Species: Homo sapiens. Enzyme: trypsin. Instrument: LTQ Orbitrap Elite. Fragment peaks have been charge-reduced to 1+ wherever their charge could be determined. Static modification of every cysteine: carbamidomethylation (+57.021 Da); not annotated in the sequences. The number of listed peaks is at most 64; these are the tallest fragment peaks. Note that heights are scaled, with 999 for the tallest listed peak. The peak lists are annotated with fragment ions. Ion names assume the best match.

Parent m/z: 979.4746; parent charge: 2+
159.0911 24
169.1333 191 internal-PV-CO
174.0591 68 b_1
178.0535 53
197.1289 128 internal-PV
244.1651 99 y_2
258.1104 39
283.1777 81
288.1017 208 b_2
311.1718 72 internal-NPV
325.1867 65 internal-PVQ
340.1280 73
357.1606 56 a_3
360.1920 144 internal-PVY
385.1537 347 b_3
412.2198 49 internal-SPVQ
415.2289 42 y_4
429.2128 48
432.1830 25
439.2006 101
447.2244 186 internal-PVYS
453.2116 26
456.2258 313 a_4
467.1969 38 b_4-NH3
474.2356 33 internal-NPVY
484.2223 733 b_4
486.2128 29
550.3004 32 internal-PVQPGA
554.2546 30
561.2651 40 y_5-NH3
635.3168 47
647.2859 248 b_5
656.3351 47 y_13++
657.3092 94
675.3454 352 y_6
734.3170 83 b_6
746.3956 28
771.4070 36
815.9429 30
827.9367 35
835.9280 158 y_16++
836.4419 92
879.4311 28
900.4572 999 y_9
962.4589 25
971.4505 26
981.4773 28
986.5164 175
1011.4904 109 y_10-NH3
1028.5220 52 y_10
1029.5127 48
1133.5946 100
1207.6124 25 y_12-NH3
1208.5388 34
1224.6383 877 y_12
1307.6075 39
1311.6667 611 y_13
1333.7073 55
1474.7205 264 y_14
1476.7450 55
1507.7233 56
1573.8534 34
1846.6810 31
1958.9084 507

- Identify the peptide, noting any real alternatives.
  (ac)-MNPVYSPVQPGAPYGNPK (very strong, 99%)

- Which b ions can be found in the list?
  b1, b2, b3, b4, b5 and b6.

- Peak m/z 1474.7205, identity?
  The ion observed at m/z 1474.7205 is y_14. It represents the last 14 residues (YSPVQPGAPYGNPK), charge 1+.

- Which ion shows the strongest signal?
  The ion observed at m/z 900.4572 is y_9. It represents the last 9 residues (PGAPYGNPK), charge 1+.